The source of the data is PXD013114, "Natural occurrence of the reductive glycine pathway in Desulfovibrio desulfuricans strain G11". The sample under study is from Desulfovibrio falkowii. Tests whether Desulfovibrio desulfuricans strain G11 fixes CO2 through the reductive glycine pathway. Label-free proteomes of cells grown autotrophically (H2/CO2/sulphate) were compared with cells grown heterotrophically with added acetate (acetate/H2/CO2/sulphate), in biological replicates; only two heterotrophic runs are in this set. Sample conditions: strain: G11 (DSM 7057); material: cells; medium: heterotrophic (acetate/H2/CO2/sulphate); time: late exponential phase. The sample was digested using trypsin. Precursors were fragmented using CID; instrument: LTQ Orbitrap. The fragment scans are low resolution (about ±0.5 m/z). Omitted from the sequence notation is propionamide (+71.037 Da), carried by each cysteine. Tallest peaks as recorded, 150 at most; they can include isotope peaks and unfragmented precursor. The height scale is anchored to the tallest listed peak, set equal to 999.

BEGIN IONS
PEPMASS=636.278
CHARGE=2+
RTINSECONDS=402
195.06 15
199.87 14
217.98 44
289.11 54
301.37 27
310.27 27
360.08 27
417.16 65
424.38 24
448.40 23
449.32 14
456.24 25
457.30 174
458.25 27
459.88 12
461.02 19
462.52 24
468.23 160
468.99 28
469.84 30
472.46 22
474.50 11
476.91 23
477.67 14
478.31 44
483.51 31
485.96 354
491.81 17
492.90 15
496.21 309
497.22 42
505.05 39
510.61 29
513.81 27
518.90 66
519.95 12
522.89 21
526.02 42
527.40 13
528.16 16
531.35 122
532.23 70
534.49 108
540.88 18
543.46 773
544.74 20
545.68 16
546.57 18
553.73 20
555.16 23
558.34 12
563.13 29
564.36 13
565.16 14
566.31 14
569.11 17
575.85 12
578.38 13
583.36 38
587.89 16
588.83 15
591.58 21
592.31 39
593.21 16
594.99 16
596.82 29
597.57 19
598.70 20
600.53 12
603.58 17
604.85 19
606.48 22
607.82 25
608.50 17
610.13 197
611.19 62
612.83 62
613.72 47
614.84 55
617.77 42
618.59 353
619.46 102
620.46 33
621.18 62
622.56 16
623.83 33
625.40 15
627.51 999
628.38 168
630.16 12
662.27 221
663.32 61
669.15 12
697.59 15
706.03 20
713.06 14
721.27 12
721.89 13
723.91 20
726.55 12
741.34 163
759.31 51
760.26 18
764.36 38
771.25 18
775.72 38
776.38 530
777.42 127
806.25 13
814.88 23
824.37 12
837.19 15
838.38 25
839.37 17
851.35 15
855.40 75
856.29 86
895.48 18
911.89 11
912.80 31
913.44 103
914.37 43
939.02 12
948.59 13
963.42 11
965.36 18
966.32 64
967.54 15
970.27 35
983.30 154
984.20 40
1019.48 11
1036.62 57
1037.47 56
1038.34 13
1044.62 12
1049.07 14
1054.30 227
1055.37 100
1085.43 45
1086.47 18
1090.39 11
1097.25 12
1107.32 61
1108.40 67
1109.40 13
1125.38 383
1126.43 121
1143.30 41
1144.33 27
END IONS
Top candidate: GEDGHNMNGAAAK, 0.99
Modifications: none
Calculated mass: 1270.5360 Da
Share of listed intensity explained: 66%
Cleavages seen: 10 of 12
From protein: Adenylyl-sulfate reductase subunit alpha (aprA, A0ABQ0E4A1)
Taxon: Desulfovibrio falkowii
Neutral mass: 1270.541 Da
Residues the ladder does not order: G1-E2, G9-A10
Assigned peaks: y3 289.11; y5 417.16; y6 531.35; y7 662.27; y8 776.38; y9 913.44; y9(2+) 457.30; y10(2+) 485.96; y11 1085.43; y11(2+) 543.46; b5 496.21; b6 610.13; b7 741.34; b8 855.40; b10 983.30; b11 1054.30; b12 1125.38; y8-NH3 759.31; y11-H2O(2+) 534.49; b5-H2O 478.31; b6-H2O 592.31; b8-NH3 838.38; b10-NH3 966.32; b12-NH3 1108.40; a5 468.23; parent-H2O(2+) 627.51; b5 13C 497.22; b6 13C 611.19; y7 13C 663.32; y8-NH3 13C 760.26; y8 13C 777.42; b8-NH3 13C 839.37; y9 13C 914.37; b10 13C 984.20; b11 13C 1055.37; y11 13C 1086.47; b12-NH3 13C 1109.40; b12 13C 1126.43